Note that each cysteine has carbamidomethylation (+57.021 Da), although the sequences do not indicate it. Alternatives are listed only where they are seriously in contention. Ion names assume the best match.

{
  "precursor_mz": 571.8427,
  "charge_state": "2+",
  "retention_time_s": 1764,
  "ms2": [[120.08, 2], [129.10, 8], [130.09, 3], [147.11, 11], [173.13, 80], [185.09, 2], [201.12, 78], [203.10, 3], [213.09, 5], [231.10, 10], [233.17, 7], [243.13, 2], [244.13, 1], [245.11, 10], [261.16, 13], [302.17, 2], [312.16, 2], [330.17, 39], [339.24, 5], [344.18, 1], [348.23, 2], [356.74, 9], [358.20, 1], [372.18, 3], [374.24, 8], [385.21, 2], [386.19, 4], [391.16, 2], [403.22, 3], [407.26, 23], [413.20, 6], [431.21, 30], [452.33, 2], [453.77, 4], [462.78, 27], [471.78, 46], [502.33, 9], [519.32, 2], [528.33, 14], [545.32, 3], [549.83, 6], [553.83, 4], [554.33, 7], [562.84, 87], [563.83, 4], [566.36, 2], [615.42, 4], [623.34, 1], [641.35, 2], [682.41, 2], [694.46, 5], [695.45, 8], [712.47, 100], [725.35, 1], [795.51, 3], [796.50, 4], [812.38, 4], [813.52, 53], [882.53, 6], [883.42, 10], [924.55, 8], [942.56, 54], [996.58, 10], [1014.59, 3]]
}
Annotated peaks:
147.11 → y1 +K
261.16 → y2 +N
374.24 → y3 +L
502.33 → y4 +K
615.42 → y5 +I
712.47 → y6 +P
356.74 → y6++
813.52 → y7 +T
407.26 → y7++
942.56 → y8 +E
471.78 → y8++
528.33 → y9++ +L
201.12 → b2 +SL
330.17 → b3 +E
431.21 → b4 +T
641.35 → b6 +PI
882.53 → b8 +KL
996.58 → b9 +N
129.10 → y1-H2O
130.09 → y1-NH3
244.13 → y2-NH3
695.45 → y6-NH3
348.23 → y6-NH3++
795.51 → y7-H2O
924.55 → y8-H2O
462.78 → y8-H2O++
519.32 → y9-H2O++
312.16 → b3-H2O
413.20 → b4-H2O
623.34 → b6-H2O
173.13 → a2
302.17 → a3
403.22 → a4
562.84 → precursor-H2O++
203.10 → internal-ET-CO
213.09 → internal-ET-H2O
231.10 → internal-ET
243.13 → internal-LE
339.24 → internal-PIK
344.18 → internal-LET
452.33 → internal-PIKL
566.36 → internal-PIKLN
Peptide call: SLETPIKLNK
Confidence in the match: very high
Modifications: none | Precursor error: +0.2 ppm | Neutral mass: 1141.671 Da

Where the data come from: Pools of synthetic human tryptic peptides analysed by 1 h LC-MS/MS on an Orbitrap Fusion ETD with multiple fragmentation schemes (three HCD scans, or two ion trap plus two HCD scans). Conditions of this sample: run type: standard. The technique used to fragment the peptides was HCD. No biological sample was used; the peptides were synthesised.